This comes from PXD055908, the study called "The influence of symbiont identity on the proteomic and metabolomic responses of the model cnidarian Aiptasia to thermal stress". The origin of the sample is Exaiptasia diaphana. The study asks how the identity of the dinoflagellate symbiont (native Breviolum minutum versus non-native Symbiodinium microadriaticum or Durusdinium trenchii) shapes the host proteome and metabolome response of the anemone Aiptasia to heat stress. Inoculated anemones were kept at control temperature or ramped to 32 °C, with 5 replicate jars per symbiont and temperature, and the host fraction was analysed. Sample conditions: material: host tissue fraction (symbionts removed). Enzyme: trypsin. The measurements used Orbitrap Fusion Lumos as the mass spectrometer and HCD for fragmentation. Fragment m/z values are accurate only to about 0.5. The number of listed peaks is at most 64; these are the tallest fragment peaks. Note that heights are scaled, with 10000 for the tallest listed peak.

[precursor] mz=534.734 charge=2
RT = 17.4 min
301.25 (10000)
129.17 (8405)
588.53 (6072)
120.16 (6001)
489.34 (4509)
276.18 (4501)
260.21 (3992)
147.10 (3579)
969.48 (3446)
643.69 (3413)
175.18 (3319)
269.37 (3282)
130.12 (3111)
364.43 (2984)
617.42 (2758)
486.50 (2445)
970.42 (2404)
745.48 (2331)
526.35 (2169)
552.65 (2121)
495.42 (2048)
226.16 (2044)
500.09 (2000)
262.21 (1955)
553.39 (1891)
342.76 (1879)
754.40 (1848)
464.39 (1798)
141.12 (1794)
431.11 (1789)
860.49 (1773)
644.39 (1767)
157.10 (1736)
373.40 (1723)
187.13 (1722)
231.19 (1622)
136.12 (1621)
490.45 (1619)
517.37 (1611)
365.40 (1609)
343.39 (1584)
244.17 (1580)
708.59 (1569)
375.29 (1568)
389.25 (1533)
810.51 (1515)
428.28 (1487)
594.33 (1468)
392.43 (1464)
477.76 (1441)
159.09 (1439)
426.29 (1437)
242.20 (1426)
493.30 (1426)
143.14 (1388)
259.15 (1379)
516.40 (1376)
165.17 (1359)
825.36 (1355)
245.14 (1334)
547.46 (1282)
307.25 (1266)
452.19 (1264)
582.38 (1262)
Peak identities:
| m/z | ion |
|---|---|
| 147.10 | y1 |
| 307.25 | y2 |
| 493.30 | y3 |
| 594.33 | y4 |
| 754.40 | y5 |
| 825.36 | y6 |
| 969.48 | y8 |
| 157.10 | b2 |
| 244.17 | b3 |
| 226.16 | b3-18 |
| 129.17 | a2 |
| 159.09 | immonium W |
| 970.42 | y8+i |
First choice: VGSAC[+57.0215]TWC[+57.0215]K - confident, 99%
PTMs: carbamidomethylation on C5 and carbamidomethylation on C8
Elemental formula: C44H69N13O14S2
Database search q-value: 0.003
Stretches of unproven order: none